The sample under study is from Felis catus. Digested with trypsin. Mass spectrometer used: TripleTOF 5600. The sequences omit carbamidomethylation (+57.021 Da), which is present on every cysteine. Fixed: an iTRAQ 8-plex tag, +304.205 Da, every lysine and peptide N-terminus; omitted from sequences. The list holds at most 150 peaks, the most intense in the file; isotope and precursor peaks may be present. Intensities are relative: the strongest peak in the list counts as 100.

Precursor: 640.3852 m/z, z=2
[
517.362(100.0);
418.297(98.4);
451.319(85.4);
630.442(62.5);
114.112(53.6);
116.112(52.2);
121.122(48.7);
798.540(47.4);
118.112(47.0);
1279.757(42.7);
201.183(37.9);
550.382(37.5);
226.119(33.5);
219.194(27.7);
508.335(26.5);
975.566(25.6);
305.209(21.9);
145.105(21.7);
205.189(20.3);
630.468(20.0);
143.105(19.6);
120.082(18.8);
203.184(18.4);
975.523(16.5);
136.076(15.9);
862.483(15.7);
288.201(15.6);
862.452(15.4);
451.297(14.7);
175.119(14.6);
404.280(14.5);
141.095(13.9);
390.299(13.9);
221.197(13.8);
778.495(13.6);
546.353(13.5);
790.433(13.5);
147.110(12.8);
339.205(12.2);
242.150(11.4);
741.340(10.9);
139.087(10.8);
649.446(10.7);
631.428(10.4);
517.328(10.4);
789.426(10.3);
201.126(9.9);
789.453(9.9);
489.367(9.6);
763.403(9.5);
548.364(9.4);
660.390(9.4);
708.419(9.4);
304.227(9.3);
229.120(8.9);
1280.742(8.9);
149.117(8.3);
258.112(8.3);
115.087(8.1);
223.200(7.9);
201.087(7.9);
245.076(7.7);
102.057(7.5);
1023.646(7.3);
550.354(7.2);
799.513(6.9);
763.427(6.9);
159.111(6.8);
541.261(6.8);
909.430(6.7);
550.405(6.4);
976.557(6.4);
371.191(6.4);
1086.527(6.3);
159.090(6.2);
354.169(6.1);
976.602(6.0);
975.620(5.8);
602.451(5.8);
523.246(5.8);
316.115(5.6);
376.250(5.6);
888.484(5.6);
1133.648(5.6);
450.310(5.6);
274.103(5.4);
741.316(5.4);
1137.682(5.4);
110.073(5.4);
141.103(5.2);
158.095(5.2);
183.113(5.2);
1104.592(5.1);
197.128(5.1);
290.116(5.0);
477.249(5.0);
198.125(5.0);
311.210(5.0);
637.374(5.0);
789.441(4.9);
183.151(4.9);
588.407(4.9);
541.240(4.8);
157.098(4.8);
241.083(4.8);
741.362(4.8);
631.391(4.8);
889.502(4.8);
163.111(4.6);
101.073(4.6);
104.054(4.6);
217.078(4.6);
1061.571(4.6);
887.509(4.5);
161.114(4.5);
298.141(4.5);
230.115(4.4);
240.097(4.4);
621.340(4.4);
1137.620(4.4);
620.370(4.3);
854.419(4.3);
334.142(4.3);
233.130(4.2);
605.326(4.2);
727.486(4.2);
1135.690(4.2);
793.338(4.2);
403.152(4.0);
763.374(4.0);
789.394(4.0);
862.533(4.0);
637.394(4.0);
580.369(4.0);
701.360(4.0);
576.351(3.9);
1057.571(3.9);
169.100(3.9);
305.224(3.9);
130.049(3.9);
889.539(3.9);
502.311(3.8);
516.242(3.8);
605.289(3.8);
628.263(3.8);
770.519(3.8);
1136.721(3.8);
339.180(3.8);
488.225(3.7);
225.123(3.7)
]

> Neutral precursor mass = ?
1278.756 Da, the result of (m/z minus 1.00728) times 2.

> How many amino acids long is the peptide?
9 residues in total.

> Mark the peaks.
y1 +R = 175.119; y2 +L = 288.201; y5 +FGE = 621.340; y7 +AA = 763.403; y8 +V = 862.483; b1 +L = 418.297; b2 +V = 517.362; b3 +A = 588.407; y1-NH3 = 158.095; y4-NH3²⁺ = 229.120; a1 = 390.299; a2 = 489.367; precursor-H2O²⁺ = 631.391; internal VAA = 242.150; internal FGE = 334.142; reporter = 114.112; reporter = 116.112; reporter = 118.112; reporter = 121.122

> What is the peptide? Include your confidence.
LVAAFGELR
Estimated confidence: near certain
Other contenders: none in contention

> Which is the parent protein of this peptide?
VWFA domain-containing protein (VWA8, A0ABI7Y807), residues 955 to 963.

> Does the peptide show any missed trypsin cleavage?
No missed sites.

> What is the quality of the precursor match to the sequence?
m/z (calc) = 640.3874; error = -3.5 ppm.

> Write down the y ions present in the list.
y1, y2, y5, y7 and y8.